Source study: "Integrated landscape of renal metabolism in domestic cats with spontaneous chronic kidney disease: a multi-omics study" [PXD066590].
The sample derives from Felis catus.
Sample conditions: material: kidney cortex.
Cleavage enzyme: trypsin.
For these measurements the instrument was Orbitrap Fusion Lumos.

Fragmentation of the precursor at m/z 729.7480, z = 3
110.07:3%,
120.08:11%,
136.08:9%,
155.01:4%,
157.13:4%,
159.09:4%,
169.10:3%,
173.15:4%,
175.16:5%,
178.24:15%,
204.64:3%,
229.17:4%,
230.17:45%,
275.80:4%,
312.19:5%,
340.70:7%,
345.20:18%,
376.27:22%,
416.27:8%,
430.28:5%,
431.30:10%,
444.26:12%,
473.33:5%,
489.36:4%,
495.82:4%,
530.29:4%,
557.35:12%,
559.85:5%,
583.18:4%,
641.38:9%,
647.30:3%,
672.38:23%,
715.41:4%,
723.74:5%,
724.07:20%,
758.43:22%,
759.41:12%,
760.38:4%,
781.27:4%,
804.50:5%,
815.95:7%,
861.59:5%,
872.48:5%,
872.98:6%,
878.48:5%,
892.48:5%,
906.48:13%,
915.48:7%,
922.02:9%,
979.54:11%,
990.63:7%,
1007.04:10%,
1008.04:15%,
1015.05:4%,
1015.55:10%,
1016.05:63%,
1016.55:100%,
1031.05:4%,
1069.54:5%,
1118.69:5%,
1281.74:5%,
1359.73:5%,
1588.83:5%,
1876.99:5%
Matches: {"[+229.1629]-DVIDSFYQEQK[+229.1629]K[+229.1629]": "high"}
Formula: C91[13C]12H162N19[15N]3O29 | Bonds covered: 10 of 11 | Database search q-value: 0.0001 | Measured neutral mass: 2186.222 Da | Order not fixed by the main ion series: Q10-K11
Fragment ions:
120.08  imm F
136.08  imm Y
230.17  whole tag
345.20  b1
376.27  y1
416.27  a2
431.30  y3++
444.26  b2
495.82  y4++
557.35  b3
559.85  y5++
641.38  y6++
672.38  b4
723.74  p-H2O+++
724.07  p-NH3+++
758.43  y8++
759.41  b5
815.95  y9++
861.59  y3
872.48  y10++
872.98  y10++ M+1
878.48  a6
906.48  b6
922.02  y11++
990.63  y4
1069.54  b7
1118.69  y5
1281.74  y6